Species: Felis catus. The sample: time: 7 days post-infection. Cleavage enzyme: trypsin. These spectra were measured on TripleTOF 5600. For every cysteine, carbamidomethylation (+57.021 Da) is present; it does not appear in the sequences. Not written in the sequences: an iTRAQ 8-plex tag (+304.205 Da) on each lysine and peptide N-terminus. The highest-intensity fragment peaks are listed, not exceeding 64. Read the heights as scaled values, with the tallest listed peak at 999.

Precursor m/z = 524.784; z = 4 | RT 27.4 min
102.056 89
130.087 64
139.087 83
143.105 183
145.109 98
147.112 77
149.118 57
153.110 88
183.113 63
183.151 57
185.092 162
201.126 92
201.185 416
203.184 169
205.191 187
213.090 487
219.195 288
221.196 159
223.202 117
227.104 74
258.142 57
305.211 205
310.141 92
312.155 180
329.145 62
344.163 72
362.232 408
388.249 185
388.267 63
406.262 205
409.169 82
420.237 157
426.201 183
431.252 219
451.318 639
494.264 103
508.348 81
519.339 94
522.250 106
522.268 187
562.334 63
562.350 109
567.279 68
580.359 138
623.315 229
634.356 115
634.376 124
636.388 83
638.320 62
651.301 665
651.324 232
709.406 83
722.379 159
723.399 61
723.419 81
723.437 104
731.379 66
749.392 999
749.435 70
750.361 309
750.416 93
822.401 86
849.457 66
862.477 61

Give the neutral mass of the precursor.
It comes to 2095.107 Da, via (m/z − 1.00728) × 4.

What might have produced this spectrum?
{"GCEVVPDVNVSGQK": "99%"}

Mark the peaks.
102.056 [imm(E)] | 305.211 [intact tag] | 312.155 [int. VPD] | 329.145 [int. DVN] | 362.232 [b1] | 426.201 [int. PDVN] | 451.318 [y1] | 494.264 [a2] | 522.268 [b2] | 562.350 [y2-NH3] | 623.315 [a3] | 636.388 [y3] | 651.301 [b3] | 722.379 [a4] | 723.419 [y11^2+] | 723.437 [y4] | 750.361 [b4] | 849.457 [b5]

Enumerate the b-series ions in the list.
b1, b2, b3, b4 and b5.

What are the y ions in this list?
y1, y3, y4 and y11.